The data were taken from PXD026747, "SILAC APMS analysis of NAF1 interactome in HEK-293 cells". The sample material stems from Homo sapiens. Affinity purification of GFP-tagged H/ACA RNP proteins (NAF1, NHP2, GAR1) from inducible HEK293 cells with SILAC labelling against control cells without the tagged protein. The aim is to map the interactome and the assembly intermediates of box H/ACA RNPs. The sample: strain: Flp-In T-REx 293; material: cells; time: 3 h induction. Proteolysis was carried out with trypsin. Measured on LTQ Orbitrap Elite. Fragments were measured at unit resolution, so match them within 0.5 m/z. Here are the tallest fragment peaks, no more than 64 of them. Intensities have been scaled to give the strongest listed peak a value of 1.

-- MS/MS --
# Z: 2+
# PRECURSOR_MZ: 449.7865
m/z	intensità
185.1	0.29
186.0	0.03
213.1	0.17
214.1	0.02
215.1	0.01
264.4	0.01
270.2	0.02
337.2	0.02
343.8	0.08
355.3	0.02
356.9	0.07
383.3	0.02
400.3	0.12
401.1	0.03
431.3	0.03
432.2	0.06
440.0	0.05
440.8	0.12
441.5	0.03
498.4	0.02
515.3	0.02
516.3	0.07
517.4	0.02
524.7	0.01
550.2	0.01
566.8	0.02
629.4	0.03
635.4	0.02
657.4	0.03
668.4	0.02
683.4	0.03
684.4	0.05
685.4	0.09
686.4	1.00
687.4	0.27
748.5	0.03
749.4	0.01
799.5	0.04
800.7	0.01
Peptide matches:
1) VIGIDHIK[Label:2H(4)], almost certain
Formula: C41H67[2H]4N11O11
Theoretical neutral mass: 897.5586 Da
Mass error: -0.1 ppm
Bond coverage: 6 of 7
Taxon: Homo sapiens
Observed mass: 897.558 Da
Peak labels:
686.4 → y6
185.1 → a2
687.4 → y6 M+1
213.1 → b2
440.8 → p-H2O++
400.3 → y7++
343.8 → y6++
516.3 → y4
799.5 → y7
748.5 → b7
629.4 → y5
270.2 → b3
668.4 → y6-H2O
517.4 → y4 M+1
635.4 → b6
800.7 → y7 M+1
749.4 → b7 M+1